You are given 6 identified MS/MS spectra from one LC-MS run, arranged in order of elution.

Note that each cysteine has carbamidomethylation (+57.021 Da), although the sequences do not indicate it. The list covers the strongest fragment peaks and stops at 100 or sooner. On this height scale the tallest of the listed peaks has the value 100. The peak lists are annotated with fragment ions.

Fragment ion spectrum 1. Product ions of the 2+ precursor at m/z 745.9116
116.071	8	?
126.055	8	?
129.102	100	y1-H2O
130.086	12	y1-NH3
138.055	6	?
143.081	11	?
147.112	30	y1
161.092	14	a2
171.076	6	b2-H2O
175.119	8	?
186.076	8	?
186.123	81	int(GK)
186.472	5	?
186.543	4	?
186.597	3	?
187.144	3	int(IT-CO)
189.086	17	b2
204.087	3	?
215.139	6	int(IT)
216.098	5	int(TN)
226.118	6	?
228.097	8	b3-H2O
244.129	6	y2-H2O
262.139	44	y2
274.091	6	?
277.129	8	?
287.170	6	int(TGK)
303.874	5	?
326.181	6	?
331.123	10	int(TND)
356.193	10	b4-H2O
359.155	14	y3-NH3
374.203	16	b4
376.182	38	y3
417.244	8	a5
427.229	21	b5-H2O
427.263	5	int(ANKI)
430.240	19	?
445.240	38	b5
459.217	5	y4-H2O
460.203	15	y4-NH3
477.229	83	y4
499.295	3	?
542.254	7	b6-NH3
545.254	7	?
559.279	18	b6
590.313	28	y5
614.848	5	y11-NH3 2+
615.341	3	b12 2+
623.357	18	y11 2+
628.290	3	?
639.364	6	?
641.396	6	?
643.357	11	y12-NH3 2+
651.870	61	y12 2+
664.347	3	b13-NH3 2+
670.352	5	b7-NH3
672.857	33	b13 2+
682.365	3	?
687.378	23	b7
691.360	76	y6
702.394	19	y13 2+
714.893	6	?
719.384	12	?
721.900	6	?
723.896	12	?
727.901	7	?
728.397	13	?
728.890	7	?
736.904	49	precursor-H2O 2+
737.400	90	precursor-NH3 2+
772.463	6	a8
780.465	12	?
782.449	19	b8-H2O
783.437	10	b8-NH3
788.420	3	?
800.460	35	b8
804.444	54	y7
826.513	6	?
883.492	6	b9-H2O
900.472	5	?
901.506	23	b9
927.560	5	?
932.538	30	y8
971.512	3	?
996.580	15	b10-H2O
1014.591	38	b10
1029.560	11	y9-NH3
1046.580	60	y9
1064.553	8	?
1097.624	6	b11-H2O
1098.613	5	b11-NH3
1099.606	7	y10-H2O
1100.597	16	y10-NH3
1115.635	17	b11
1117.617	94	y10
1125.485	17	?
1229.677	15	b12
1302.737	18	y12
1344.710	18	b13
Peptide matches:
- STGKANKITITNDK	99%

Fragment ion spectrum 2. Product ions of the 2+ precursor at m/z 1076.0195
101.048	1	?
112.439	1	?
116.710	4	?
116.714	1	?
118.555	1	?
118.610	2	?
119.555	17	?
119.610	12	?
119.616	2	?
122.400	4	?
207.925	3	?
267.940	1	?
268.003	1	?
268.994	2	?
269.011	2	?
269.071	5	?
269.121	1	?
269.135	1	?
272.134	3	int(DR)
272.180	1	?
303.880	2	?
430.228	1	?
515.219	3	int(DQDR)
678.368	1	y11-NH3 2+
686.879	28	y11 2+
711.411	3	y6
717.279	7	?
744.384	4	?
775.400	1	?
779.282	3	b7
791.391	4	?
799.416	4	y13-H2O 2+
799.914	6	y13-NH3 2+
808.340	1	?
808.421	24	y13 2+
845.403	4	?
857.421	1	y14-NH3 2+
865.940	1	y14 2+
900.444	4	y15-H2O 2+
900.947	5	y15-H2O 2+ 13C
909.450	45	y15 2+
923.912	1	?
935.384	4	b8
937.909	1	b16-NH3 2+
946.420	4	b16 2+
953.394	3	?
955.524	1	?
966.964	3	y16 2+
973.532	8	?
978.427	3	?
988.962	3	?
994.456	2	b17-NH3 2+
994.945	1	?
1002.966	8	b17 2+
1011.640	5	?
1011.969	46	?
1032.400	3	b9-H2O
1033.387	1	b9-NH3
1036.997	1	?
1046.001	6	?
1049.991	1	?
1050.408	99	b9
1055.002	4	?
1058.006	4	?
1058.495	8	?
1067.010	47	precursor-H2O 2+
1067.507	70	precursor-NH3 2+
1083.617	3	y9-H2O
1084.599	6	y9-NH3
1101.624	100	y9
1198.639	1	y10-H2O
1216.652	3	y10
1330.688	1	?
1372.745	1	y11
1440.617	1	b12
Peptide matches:
- FADSDQDRDPHRLNSHLK	99%
Taxon: Homo sapiens

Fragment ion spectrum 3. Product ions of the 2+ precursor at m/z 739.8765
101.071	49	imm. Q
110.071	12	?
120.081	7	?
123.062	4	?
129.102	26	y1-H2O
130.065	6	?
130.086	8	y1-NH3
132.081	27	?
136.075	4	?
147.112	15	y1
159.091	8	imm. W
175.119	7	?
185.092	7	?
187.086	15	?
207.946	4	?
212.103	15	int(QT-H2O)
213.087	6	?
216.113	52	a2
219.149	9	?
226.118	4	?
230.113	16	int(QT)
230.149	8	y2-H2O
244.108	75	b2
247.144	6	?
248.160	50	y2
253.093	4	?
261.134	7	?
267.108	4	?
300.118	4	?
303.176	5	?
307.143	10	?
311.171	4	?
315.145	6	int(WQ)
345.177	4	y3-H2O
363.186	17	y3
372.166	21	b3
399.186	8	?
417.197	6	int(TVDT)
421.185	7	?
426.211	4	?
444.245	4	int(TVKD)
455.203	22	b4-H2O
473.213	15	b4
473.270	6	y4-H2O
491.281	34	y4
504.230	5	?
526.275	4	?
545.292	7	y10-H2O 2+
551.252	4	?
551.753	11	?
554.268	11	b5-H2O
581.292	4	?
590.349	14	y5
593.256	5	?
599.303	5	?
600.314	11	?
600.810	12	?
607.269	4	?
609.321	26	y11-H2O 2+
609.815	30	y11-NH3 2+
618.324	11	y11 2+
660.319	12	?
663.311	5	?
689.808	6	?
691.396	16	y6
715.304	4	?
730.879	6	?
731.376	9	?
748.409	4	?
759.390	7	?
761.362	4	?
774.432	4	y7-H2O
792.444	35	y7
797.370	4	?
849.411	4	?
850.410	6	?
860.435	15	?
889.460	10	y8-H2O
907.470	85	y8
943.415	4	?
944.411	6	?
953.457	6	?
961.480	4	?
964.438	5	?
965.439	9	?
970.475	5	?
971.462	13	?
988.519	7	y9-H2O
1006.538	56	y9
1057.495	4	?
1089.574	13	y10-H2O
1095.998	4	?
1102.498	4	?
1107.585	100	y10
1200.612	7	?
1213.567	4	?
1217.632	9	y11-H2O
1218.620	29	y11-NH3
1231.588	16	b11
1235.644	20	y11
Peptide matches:
- GWQTVDTTVKDTK	99%
Taxon: Homo sapiens
Probable second peptide in the scan: VFEHDSVELNCK (2+, m/z 738.84): b2 247.14, y2 307.14, y3 421.19, y5 663.31, b6 715.30, y7 849.41, b8 943.42, y8 964.44

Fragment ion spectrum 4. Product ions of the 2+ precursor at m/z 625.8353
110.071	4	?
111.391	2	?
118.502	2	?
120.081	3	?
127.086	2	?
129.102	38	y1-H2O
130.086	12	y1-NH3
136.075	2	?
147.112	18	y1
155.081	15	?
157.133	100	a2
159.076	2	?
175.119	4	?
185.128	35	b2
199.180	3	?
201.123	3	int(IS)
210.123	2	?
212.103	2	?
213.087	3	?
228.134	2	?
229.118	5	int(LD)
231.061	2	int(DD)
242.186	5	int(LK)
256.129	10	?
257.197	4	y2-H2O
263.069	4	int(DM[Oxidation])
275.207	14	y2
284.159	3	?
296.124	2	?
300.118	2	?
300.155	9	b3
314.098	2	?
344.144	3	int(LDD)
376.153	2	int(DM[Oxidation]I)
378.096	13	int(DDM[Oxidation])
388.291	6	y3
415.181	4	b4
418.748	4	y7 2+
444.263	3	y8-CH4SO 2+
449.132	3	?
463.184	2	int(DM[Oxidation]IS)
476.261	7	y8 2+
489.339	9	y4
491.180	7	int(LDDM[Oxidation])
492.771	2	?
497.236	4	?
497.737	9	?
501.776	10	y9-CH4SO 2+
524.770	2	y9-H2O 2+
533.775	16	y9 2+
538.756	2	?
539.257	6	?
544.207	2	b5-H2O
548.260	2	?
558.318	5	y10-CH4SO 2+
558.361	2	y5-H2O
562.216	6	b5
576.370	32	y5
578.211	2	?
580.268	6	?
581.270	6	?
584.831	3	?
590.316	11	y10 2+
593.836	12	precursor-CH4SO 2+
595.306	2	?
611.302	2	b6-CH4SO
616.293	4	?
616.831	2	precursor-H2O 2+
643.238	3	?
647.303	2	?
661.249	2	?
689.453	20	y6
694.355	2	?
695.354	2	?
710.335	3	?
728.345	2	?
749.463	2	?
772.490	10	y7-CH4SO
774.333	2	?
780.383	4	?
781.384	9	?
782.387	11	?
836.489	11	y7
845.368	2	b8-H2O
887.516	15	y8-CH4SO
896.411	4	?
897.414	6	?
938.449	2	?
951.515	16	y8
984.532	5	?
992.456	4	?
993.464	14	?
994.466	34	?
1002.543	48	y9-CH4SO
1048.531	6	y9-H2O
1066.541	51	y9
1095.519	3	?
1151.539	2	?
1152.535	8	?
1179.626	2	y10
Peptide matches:
- ALDDM[Oxidation]ISTLKK	99%
Taxon: Homo sapiens

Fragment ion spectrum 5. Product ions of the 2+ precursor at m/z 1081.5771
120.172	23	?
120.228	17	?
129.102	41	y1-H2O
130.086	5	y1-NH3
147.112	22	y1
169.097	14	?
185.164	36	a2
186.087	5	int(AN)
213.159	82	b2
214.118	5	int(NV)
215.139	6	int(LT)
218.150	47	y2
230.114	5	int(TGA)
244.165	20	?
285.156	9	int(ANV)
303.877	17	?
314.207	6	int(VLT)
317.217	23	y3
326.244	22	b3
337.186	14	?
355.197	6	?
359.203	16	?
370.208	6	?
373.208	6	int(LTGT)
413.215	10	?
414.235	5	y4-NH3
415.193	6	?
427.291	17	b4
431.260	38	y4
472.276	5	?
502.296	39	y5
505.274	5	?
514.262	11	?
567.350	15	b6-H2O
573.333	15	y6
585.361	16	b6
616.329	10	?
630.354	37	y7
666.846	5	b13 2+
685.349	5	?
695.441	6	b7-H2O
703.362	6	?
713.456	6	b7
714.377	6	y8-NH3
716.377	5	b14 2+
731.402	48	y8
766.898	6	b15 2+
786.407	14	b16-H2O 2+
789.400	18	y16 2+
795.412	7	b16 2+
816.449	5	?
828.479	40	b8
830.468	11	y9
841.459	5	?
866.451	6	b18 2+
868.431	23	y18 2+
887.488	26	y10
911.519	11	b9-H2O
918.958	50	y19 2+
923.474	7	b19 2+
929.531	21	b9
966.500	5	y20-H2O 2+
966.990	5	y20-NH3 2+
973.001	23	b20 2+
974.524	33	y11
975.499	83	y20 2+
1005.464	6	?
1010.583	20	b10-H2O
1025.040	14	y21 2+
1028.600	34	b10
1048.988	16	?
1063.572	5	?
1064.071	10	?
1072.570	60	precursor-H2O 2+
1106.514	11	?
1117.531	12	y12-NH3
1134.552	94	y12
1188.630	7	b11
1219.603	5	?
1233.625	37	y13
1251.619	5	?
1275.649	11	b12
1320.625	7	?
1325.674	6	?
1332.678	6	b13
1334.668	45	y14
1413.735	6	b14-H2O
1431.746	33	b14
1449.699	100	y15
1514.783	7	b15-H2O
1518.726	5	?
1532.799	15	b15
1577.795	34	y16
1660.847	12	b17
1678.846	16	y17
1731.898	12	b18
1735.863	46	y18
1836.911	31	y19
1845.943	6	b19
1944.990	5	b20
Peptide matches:
- IVLTGTKDTVCSGVTGAANVAK	99%
Taxon: Homo sapiens

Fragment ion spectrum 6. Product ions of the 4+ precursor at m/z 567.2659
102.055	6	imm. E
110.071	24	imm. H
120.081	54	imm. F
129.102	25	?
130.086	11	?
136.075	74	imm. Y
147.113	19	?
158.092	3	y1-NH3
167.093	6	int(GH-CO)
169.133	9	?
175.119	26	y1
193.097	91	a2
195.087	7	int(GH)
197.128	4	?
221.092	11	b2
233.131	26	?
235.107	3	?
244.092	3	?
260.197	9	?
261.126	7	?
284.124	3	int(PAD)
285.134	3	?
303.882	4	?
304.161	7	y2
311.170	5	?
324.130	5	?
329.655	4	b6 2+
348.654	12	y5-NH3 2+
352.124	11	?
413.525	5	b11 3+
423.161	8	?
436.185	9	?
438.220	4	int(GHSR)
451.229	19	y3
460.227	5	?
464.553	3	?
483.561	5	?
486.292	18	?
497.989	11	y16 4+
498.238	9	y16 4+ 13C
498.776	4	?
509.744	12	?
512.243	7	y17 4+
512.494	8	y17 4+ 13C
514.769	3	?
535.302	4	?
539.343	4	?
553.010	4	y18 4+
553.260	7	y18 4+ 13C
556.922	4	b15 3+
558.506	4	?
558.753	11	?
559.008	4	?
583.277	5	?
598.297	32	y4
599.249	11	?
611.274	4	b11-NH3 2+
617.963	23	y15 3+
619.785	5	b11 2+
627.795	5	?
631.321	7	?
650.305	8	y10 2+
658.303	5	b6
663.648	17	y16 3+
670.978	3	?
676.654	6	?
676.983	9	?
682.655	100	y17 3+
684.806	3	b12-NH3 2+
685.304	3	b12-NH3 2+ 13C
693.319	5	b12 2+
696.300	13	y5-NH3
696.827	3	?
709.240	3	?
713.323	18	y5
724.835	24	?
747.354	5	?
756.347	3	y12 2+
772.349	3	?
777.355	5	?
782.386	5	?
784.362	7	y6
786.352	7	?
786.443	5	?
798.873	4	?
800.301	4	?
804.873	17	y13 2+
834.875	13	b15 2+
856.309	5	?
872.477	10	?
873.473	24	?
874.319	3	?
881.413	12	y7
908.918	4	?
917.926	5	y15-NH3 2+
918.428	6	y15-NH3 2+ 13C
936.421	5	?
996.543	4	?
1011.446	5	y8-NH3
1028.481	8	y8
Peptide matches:
- GYGHSRPPDRDFPADFFER	99%
Taxon: Homo sapiens

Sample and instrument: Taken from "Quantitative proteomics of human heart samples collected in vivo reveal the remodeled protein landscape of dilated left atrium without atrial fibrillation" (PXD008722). Source organism: Homo sapiens. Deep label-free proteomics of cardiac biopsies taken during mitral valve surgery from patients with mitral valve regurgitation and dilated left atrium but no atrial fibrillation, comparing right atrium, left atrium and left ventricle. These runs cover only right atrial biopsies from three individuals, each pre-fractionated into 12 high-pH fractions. Cleaved with trypsin. Instrument: Q Exactive; fragmentation: HCD.